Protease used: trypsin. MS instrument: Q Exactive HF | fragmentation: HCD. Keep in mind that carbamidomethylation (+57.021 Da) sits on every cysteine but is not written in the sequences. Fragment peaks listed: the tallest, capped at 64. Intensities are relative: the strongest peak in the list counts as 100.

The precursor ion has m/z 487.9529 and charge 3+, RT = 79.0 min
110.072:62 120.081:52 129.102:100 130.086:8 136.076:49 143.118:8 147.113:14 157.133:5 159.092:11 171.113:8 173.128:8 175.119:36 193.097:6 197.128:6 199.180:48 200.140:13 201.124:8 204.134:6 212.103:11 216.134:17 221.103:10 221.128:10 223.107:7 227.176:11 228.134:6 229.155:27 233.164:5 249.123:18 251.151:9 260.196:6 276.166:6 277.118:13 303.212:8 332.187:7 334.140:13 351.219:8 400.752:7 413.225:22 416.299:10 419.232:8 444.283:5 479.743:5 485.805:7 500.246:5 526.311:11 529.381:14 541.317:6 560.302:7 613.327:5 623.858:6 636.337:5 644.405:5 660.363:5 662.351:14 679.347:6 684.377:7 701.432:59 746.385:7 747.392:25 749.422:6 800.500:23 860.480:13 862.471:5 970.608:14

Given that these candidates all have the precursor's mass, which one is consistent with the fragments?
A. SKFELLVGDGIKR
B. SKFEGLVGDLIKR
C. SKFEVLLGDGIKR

SKFEGLVGDLIKR, labeled B. A count of matched b and y ions gives 7 for A, 14 for B and 7 for C.

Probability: 0.99
What each peak is: 120.081 [imm(F)], 175.119 [y(1)], 200.140 [y(3)-NH3++], 216.134 [b(2)], 303.212 [y(2)], 334.140 [int(FEG)], 351.219 [y(6)++], 400.752 [y(7)++], 416.299 [y(3)], 485.805 [y(9)++], 529.381 [y(4)], 541.317 [y(10)-H2O++], 623.858 [y(11)++], 644.405 [y(5)], 662.351 [b(6)], 701.432 [y(6)], 800.500 [y(7)], 970.608 [y(9)]